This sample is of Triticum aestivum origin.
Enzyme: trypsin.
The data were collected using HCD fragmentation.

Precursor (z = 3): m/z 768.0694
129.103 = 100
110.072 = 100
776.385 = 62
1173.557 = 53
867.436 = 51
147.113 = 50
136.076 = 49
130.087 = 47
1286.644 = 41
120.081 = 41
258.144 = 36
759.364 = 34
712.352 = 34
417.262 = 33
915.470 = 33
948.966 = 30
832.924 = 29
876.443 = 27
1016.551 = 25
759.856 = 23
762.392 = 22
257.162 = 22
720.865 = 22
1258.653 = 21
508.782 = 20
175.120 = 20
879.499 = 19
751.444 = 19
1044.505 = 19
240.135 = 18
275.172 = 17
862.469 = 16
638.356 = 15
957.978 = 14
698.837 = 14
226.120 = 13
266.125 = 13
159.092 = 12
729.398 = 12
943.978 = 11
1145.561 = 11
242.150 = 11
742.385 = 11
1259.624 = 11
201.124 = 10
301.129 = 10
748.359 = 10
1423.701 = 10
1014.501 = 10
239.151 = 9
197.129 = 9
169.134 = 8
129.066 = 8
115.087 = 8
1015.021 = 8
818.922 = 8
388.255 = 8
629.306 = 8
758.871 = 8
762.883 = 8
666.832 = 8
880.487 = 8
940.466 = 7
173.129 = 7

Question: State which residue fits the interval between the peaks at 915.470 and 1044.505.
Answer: Subtraction gives 129.035, which matches the residue mass of glutamate (E) (129.043).

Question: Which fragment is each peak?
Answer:
y1 147.113
y2 275.172
y3 388.255
y5 638.356
y6 751.444
y7 879.499
y8 1016.551
y8^2 508.782
b3 417.262
b6 729.398
b8 915.470
b9 1044.505
b10 1173.557
b11 1286.644
b12 1423.701
b12^2 712.352
b13^2 776.385
b14^2 832.924
b15^2 876.443
b16^2 957.978
b17^2 1014.501
y1-H2O 129.103
y1-NH3 130.087
y2-H2O 257.162
y2-NH3 258.144
y7-NH3 862.469
b15-H2O^2 867.436
b16-H2O^2 948.966
a10 1145.561
a11 1258.653
prec-NH3^3 762.392
internal LS-CO 173.129
internal LS 201.124
internal QL 242.150
internal HQ 266.125
H immonium 110.072
F immonium 120.081
Y immonium 136.076

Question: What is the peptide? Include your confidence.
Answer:
1) RFIPSQADEEIHQLSYLQK [0.99]

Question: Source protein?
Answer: TBCC domain-containing protein 1 (CFC21_083059, A0A9R1I755), residues 170 to 188; it is shared, with other genes numbering 5.

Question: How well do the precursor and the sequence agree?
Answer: Error in ppm: +4.8 (calculated m/z 768.0657).

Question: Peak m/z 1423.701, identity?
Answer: m/z: 1423.701 | Ion: b12 | Description: the first 12 residues (RFIPSQADEEIH), charge 1+

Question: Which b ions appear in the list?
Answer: b3, b6, b8, b9, b10, b11, b12, b13, b14, b15, b16 and b17.